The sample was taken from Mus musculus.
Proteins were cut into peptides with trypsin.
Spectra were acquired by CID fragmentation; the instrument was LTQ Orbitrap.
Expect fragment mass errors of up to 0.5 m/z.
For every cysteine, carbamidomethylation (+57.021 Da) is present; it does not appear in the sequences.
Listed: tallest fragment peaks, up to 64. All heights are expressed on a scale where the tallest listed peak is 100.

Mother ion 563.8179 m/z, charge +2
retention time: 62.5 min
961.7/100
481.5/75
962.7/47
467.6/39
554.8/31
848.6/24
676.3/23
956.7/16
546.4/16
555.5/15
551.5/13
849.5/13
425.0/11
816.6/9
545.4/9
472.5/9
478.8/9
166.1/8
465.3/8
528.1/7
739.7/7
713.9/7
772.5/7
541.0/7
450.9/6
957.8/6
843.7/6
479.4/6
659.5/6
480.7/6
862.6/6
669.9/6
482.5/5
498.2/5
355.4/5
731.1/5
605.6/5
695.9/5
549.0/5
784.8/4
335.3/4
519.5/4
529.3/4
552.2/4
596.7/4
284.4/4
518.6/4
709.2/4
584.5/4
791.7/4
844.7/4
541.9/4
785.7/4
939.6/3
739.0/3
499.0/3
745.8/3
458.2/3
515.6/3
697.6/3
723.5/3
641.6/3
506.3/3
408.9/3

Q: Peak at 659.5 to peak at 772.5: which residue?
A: Gap 113.0: leucine or isoleucine (L/I), residue mass 113.1.

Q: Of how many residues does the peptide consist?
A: It has 10 residues.

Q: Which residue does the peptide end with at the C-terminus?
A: Phenylalanine (F).

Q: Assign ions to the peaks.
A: 166.1 y1; 284.4 b3; 355.4 b4; 425.0 b8++; 472.5 b9-H2O++; 478.8 y8++; 481.5 b9++; 554.8 precursor-H2O++; 605.6 b6; 659.5 y5; 772.5 y6; 848.6 b8; 849.5 b8 13C; 939.6 y8-NH3; 956.7 y8; 957.8 y8 13C; 961.7 b9; 962.7 b9 13C

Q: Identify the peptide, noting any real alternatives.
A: AVLALHQDLF
Conf.: 99%

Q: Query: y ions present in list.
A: y1, y5, y6 and y8.